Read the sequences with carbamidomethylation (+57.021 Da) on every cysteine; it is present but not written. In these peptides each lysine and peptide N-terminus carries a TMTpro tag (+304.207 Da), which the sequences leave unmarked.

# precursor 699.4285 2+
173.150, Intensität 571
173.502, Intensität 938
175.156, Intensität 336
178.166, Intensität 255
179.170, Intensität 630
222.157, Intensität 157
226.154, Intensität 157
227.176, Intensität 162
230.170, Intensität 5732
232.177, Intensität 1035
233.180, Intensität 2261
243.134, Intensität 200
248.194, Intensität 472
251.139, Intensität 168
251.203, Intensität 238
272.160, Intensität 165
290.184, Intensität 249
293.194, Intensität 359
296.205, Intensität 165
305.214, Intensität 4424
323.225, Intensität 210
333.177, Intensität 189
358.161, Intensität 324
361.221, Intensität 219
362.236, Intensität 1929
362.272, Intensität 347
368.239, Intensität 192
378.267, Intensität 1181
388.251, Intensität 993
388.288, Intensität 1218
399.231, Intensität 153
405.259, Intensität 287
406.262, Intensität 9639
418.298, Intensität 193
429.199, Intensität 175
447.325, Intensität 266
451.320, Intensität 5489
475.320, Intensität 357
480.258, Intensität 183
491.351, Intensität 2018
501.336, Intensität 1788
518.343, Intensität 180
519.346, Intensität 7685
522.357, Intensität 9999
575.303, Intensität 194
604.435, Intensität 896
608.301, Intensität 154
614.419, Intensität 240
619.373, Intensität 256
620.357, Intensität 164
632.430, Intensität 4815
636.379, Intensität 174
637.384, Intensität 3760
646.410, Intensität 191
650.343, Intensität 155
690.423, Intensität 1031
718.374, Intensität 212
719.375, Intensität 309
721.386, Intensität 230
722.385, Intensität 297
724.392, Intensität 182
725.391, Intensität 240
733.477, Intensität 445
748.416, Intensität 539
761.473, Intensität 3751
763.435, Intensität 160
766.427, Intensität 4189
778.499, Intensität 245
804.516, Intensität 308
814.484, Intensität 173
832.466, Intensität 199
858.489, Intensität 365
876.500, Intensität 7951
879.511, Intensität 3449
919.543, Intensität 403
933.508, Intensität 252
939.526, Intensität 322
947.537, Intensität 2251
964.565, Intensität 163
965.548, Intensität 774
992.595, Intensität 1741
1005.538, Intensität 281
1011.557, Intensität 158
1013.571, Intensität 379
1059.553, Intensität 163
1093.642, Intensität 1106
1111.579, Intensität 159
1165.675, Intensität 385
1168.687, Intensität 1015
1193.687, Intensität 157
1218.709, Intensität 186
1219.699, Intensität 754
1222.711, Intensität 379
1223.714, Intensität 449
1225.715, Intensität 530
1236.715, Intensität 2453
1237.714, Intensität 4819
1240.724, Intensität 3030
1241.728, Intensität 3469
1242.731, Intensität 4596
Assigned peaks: 451.320 -> y1, 522.357 -> y2, 637.384 -> y3, 766.427 -> y4, 879.511 -> y5, 992.595 -> y6, 406.262 -> b1, 519.346 -> b2, 632.430 -> b3, 761.473 -> b4, 876.500 -> b5, 947.537 -> b6, 619.373 -> y3-H2O, 620.357 -> y3-NH3, 748.416 -> y4-H2O, 501.336 -> b2-H2O, 614.419 -> b3-H2O, 858.489 -> b5-H2O, 378.267 -> a1, 491.351 -> a2, 604.435 -> a3, 733.477 -> a4, 919.543 -> a6, 690.423 -> p-H2O 2+, 227.176 -> internal II, 243.134 -> internal IE, 358.161 -> internal IED, 429.199 -> internal IEDA, 305.214 -> cleaved tag
Match: TIIEDAK
Estimated probability: 0.99
Theoretical neutral mass: 1396.8423 Da | Precursor error: +0.1 ppm | Backbone bonds with an ion: 6 of 6 | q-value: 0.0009 | Protein's organism: Rattus norvegicus

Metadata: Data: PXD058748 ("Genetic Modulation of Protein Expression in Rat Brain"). Taxonomy: Rattus norvegicus. Proteins were proteolysed with trypsin. Measured on Orbitrap Fusion (HCD).